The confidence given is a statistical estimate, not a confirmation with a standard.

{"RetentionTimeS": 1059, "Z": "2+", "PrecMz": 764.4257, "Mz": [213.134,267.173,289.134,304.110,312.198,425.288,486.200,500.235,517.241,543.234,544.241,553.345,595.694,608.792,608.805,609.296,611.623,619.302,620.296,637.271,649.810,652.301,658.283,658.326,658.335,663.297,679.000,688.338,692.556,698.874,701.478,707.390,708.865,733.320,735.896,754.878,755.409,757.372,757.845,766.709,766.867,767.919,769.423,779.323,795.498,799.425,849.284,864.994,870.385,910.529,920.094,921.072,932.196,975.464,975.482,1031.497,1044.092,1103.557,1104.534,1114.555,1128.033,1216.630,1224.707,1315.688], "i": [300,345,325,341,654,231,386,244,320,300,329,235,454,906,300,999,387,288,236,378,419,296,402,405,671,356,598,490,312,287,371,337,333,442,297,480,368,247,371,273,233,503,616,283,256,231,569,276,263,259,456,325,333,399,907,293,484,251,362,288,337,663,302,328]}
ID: IVVIQK(gg)DTVENR (high)
Modifications: a diglycine remnant of ubiquitin on K6 | Molecular formula: C65H114N20O22 | Monoisotopic mass: 1526.8417 Da | Precursor error: -3.1 ppm | From protein: Polypyrimidine tract-binding protein 1/2 (PTBP-E, A0AA51YE80) | Position in protein: 133-144 | Measured neutral mass: 1526.837 Da
Peaks accounted for: y7+ = 975.482, y10++ = 658.335, y9+ = 1216.630, y6+ = 733.320, y10-NH3++ = 649.810, precursor-H2O++ = 755.409, y10+ = 1315.688, y9++ = 608.805, y11-H2O++ = 698.874, b7+ = 910.529, b6+ = 795.498, y8+ = 1103.557, y4-NH3+ = 500.235, b5+ = 553.345

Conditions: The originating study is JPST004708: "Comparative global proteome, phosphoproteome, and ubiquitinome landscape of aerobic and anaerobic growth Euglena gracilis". Origin (species): Euglena gracilis. Experimental condition: strain: NIES-48; material: cells; treatment: aerobic; medium: nitrogen-free modified Cramer-Myers medium pH 3.5; extract: K-epsilon-GG ubiquitin remnant peptide enrichment; method: timsTOF HT, 60 min gradient, DDA. Proteolysis was carried out with trypsin.